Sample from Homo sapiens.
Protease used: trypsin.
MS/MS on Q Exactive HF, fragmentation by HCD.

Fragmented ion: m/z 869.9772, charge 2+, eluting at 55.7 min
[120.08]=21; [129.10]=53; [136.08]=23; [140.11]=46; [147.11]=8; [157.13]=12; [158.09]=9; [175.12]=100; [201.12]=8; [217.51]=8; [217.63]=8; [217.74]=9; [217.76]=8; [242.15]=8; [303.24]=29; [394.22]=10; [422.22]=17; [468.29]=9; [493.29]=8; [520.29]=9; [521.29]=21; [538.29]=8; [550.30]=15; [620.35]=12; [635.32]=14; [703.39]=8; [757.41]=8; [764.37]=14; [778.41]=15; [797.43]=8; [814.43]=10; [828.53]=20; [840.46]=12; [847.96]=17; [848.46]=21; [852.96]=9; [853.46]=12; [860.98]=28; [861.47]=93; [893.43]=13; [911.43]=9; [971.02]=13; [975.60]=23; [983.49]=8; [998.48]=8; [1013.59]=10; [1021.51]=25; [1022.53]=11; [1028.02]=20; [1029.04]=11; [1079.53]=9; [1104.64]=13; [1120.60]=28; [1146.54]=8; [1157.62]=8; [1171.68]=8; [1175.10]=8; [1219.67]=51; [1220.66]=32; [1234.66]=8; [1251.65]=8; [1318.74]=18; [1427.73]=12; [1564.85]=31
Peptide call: YSLRDEFPLLTTKR - 90%
Modified residues: none; Backbone bonds with an ion: 6 of 13; From protein: Thymidylate synthase (TYMS, P04818)
Labelled peaks: y1 +R = 175.12; y7 = 828.53; y8 +F = 975.60; y9 +E = 1104.64; y10 +D = 1219.67; b4 = 520.29; b5 +D = 635.32; b6 +E = 764.37; b7 +F = 911.43; b10 +PLL = 1234.66; b13 +TTK = 1564.85; y1-NH3 = 158.09; b7-H2O = 893.43; parent-H2O^2 = 860.98; parent-NH3^2 = 861.47; int. SL = 201.12; immonium F = 120.08; immonium Y = 136.08